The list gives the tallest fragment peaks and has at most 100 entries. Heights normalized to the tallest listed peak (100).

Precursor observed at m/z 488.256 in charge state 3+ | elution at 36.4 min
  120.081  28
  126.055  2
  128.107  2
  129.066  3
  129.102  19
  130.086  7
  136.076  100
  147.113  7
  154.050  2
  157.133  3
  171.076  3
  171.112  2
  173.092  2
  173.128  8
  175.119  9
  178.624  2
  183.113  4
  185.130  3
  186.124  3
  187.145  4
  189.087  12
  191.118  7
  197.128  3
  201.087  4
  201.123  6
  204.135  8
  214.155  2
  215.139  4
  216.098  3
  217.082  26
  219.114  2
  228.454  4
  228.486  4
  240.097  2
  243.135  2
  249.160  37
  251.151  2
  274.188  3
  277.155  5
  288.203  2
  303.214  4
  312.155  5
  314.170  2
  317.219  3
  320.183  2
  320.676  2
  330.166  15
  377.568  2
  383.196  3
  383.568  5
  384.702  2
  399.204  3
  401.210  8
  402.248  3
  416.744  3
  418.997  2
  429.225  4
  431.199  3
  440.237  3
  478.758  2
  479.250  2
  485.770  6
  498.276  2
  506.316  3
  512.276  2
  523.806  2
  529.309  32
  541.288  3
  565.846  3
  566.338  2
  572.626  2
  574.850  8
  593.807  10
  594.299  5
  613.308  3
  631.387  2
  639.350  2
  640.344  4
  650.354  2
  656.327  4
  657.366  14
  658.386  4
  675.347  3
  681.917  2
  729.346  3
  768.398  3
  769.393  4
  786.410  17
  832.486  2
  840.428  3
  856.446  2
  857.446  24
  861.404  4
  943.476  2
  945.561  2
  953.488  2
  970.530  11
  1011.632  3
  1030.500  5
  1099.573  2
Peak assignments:
y1+ +K	147.113
y2+ +R	303.214
y4+ +PE	529.309
y5+ +Q	657.366
y6+ +E	786.410
y7+ +A	857.446
y7++	429.225
y8+ +L	970.530
y8++	485.770
y9+ +E	1099.573
y10++ +S	593.807
y11++ +L	650.354
b2+ +YL	277.155
y1-H2O+	129.102
y1-NH3+	130.086
y5-NH3+	640.344
y5-H2O++	320.183
y5-NH3++	320.676
y6-H2O+	768.398
y6-H2O++	384.702
y7-NH3+	840.428
y9-H2O++	541.288
a2+	249.160
int. LA-CO	157.133
int. AE-CO	173.092
int. LS-CO	173.128
int. LS-H2O	183.113
int. LA	185.130
int. SE-CO	189.087
int. AE	201.087
int. LS	201.123
int. EL-CO	215.139
int. SE	217.082
int. EL	243.135
int. LSE-H2O	312.155
int. ELA	314.170
int. LSE	330.166
Imm-Y	136.076
Ranking:
- YLSELAEQPERK: 99%
Explained intensity: 65%
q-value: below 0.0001
Source protein: Histone acetyltransferase KAT8 (KAT8, Q9H7Z6)
Location: 126-137
Species: Homo sapiens
Neutral mass: 1461.746 Da
Order not shown by the fragments: P9-E10

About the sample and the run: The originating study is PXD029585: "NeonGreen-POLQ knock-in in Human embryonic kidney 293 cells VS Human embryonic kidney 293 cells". The material is from Homo sapiens. Proteins were subjected to digestion with trypsin. The instrument was Orbitrap Exploris 480, and the fragmentation method was HCD.